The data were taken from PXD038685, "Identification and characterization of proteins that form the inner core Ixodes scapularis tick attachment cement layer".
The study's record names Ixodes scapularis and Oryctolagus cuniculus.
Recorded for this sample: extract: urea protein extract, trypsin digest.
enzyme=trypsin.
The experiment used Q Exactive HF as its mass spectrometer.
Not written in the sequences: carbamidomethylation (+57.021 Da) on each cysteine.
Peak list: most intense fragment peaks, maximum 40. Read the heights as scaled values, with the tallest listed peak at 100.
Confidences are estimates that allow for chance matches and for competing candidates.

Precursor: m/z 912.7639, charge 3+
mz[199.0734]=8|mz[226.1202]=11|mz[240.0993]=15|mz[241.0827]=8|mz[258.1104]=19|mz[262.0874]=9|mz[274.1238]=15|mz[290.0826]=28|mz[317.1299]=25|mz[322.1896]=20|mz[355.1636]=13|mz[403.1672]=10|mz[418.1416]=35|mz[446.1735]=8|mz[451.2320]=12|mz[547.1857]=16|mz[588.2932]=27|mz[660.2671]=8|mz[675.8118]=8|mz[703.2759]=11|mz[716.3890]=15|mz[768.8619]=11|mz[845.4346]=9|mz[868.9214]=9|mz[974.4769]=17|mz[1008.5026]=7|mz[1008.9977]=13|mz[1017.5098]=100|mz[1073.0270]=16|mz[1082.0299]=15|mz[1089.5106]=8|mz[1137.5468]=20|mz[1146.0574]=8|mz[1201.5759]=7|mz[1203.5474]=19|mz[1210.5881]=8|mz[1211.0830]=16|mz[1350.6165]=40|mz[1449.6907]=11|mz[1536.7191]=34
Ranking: {"[Carbamyl]-LCEQEPLSTVSVFNDEEKHEFR": 0.85}
Modified residues: carbamylation on the N-terminus | Chemical formula: C117H178N32O42S | Share of listed intensity explained: 93% | Backbone bonds with an ion: 16 of 21 | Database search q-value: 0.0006 | Order not shown by the fragments: L1-C2, P6-S8, T9-V10, F21-R22
Fragment assignments:
mz[199.0734]=8 <?>|mz[226.1202]=11 <y3(2+)>|mz[240.0993]=15 <int(EQ-H2O)>|mz[241.0827]=8 <?>|mz[258.1104]=19 <int(EQ)>|mz[262.0874]=9 <int(CE-CO)>|mz[274.1238]=15 <?>|mz[290.0826]=28 <int(CE)>|mz[317.1299]=25 <b2>|mz[322.1896]=20 <y2>|mz[355.1636]=13 <int(QEP)>|mz[403.1672]=10 <?>|mz[418.1416]=35 <int(CEQ)>|mz[446.1735]=8 <b3>|mz[451.2320]=12 <y3>|mz[547.1857]=16 <int(CEQE)>|mz[588.2932]=27 <y4>|mz[660.2671]=8 <?>|mz[675.8118]=8 <y10(2+)>|mz[703.2759]=11 <b5>|mz[716.3890]=15 <y5>|mz[768.8619]=11 <y12(2+)>|mz[845.4346]=9 <y6>|mz[868.9214]=9 <y14(2+)>|mz[974.4769]=17 <y7>|mz[1008.5026]=7 <y17-H2O(2+)>|mz[1008.9977]=13 <y17-NH3(2+)>|mz[1017.5098]=100 <y17(2+)>|mz[1073.0270]=16 <y18-H2O(2+)>|mz[1082.0299]=15 <y18(2+)>|mz[1089.5106]=8 <y8>|mz[1137.5468]=20 <y19-NH3(2+)>|mz[1146.0574]=8 <y19(2+)>|mz[1201.5759]=7 <y20-H2O(2+)>|mz[1203.5474]=19 <y9>|mz[1210.5881]=8 <y20(2+)>|mz[1211.0830]=16 <y20(2+) 13C>|mz[1350.6165]=40 <y10>|mz[1449.6907]=11 <y11>|mz[1536.7191]=34 <y12>